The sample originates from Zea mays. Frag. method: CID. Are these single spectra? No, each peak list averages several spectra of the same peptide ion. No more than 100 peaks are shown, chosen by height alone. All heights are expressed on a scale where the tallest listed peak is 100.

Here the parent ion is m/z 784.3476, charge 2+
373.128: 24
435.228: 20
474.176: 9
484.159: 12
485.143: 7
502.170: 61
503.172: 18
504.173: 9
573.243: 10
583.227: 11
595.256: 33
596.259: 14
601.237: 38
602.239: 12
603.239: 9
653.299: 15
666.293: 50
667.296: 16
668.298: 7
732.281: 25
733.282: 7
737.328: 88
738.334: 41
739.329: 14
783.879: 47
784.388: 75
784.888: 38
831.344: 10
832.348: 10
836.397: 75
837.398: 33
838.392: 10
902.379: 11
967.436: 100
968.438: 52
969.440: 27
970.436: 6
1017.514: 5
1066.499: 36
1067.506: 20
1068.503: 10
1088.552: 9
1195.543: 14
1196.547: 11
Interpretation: DEQEVMVAAC(cam)PYR [high, 99%]
PTMs: carbamidomethylation on C10
Share of listed intensity explained: 84%
Cleavages seen: 8 of 12
Order not shown by the fragments: D1-Q3, P11-R13
Interpreted peaks:
435.228 → y3
595.256 → y4
666.293 → y5
737.328 → y6
836.397 → y7
967.436 → y8
1066.499 → y9
1195.543 → y10
373.128 → b3
502.170 → b4
601.237 → b5
732.281 → b6
831.344 → b7
902.379 → b8
653.299 → y11-H2O++
484.159 → b4-H2O
485.143 → b4-NH3
583.227 → b5-H2O
474.176 → a4
573.243 → a5
503.172 → b4 M+1
504.173 → b4 M+2
596.259 → y4 M+1
602.239 → b5 M+1
603.239 → b5 M+2
667.296 → y5 M+1
668.298 → y5 M+2
733.282 → b6 M+1
738.334 → y6 M+1
739.329 → y6 M+2
837.398 → y7 M+1
838.392 → y7 M+2
968.438 → y8 M+1
969.440 → y8 M+2
970.436 → y8 M+3
1067.506 → y9 M+1
1068.503 → y9 M+2
1196.547 → y10 M+1